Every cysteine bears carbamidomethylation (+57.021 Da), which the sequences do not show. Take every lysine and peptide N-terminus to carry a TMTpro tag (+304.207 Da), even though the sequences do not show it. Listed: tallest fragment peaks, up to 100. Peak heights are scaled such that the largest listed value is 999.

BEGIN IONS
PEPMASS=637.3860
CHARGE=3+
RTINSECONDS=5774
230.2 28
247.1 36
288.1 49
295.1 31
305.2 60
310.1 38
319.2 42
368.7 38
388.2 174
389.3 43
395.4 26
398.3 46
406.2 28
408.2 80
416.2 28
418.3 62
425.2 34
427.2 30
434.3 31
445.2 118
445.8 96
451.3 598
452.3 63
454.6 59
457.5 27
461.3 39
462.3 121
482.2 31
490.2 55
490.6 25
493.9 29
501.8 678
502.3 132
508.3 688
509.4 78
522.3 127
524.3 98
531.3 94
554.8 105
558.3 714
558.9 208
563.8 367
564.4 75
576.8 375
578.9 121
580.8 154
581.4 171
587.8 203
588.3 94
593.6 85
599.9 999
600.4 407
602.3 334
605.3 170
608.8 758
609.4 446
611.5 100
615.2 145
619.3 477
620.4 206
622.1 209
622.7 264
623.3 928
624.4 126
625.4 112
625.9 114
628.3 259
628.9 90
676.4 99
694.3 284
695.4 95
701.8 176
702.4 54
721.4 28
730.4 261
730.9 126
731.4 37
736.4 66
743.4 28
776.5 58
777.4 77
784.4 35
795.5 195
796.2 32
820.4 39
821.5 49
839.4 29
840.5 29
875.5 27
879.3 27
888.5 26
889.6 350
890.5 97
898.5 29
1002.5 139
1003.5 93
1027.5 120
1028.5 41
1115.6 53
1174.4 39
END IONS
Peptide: LDVSGLLLTADGK 0.98
Modifications: only the fixed ones; Chemical formula: C73[13C]14H150N16[15N]4O26; Theoretical neutral mass: 1909.1381 Da; Mass error: -1.0 ppm; Matched intensity: 50%; Cleavages seen: 9 of 12; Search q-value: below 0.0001
Peak assignments:
y1 451.3
y2 508.3
y3 623.3
y4 694.3
y5 795.5
y5^2 398.3
b1 418.3
b5 776.5
b6 889.6
b6^2 445.2
b7 1002.5
b7^2 501.8
b8 1115.6
b8^2 558.3
b9^2 608.8
b11^2 701.8
b12^2 730.4
y1-NH3 434.3
y4-H2O 676.4
y5-H2O 777.4
b9-H2O^2 599.9
y1 isotope 452.3
y2 isotope 509.4
y3 isotope 624.4
y4 isotope 695.4
b6 isotope 890.5
b7 isotope 1003.5

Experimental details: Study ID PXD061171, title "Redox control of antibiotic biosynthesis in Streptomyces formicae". The sample analysed here came from Streptomyces formicae. Recorded for this sample: material: whole-cell biomass; medium: SFM agar; time: 5 days growth. Proteolysis: trypsin. Acquisition: CID on Orbitrap Eclipse. Fragments were measured at unit resolution, so match them within 0.5 m/z.